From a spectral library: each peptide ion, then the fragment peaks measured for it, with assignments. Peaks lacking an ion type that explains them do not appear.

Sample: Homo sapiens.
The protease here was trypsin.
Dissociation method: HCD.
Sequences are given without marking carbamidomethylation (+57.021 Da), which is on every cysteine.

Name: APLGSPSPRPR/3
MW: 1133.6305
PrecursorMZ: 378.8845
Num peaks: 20
141.102 63 a2
169.097 46 b2
171.113 4 internal-LG
175.119 11 y1
183.149 58 internal-PL-CO
211.144 21 internal-PL
268.167 3 internal-PLG
272.173 12 y2
282.183 6 b3
355.205 43 y6^2
418.232 8 y8-H2O^2
427.236 100 y8^2
474.774 3 y9-H2O^2
483.778 98 y9^2
508.300 10 y4-NH3
525.323 3 y4
532.307 14 y10^2
612.356 3 y5
692.381 3 y6-NH3
709.408 4 y6
Reliability: near certain

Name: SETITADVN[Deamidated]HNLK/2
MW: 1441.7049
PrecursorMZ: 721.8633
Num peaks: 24
110.072 10 immonium H
129.103 19 y1-H2O
130.087 14 y1-NH3
147.113 26 y1
187.145 61 internal-TI-CO
189.088 41 a2
197.130 9 internal-TI-H2O
215.140 27 internal-TI
217.083 100 b2
300.120 100 b3-H2O
318.131 85 b3
374.243 13 y3
413.205 23 b4-H2O
506.758 19 y9^2
511.301 36 y4
563.306 11 y10^2
613.823 15 y11^2
626.328 21 y5
725.399 22 y6
840.425 38 y7
911.463 46 y8
995.491 11 y9-NH3
1012.510 99 y9
1125.593 17 y10
Reliability: near certain

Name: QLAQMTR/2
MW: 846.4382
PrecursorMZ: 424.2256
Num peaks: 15
158.093 4 y1-NH3
175.118 40 y1
200.103 8 internal-AQ
214.155 16 a2
224.140 20 b2-H2O
276.167 19 y2
296.161 5 b3-NH3
313.188 6 b3
407.206 42 y3
415.220 64 p-H2O^2
518.242 18 y4-NH3
535.265 22 y4
589.275 7 y5-NH3
606.301 100 y5
719.378 14 y6
Reliability: near certain

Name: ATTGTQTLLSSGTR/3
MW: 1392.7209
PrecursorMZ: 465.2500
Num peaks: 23
145.097 11 a2
173.092 14 b2
245.124 3 y5-H2O^2
254.129 4 y5^2
256.129 4 b3-H2O
310.670 4 y6^2
313.151 5 b4-H2O
331.161 4 b4
333.188 15 y3
388.185 3 internal-TGTQ
420.220 28 y4
507.252 100 y5
542.255 3 b6-H2O
560.269 3 b6
602.322 12 y6-H2O
611.325 3 y12^2
620.336 79 y6
643.304 19 b7-H2O
661.315 11 b7
733.419 9 y7
756.387 13 b8-H2O
774.398 8 b8
834.463 7 y8
Reliability: very likely